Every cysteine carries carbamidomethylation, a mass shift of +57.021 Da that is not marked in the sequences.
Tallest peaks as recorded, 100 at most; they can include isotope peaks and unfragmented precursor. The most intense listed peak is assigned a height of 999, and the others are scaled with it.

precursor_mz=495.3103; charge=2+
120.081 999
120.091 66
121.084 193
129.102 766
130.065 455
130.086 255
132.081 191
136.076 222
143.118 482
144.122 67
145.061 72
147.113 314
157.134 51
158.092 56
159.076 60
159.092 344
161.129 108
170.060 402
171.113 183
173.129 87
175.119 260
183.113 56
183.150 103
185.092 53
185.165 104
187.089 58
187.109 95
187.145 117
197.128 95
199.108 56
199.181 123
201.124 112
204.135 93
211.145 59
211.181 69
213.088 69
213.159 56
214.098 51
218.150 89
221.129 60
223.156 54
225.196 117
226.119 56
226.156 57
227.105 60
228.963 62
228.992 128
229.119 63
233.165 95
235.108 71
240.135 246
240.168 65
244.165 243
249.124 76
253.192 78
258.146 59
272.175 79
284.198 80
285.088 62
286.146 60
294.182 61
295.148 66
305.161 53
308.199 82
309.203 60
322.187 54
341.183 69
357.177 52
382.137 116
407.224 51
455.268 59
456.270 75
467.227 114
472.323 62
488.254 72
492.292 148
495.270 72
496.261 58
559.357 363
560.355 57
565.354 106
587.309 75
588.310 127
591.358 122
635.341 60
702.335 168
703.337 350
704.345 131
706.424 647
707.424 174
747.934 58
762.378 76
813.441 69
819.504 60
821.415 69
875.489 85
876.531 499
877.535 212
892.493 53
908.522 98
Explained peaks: 120.081: immonium F | 706.424: y6+ | 876.531: y8+ | 143.118: a2+ | 559.357: y5+ | 175.119: y1+ | 877.535: y8+ iso1 | 121.084: immonium F iso1 | 171.113: b2+ | 707.424: y6+ iso1 | 284.198: b3+ | 144.122: a2+ iso1 | 472.323: y4+ | 819.504: y7+ | 560.355: y5+ iso1 | 158.092: y1-NH3+
Proposed sequence: IGIFSLALR
Estimated confidence: very strong
Modified residues: none; Formula: C47H80N12O11; Explained intensity: 32%; Cleavages seen: 6 of 8; Precursor neutral mass: 988.606 Da; Stretches of unproven order: L6-L8

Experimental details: Recorded for this sample: organism: Metallosphaera javensis; material: whole cells; treatment: none (host monoculture). Enzymatic digestion was performed using trypsin. Instrument = Orbitrap Exploris 480; fragmentation = HCD.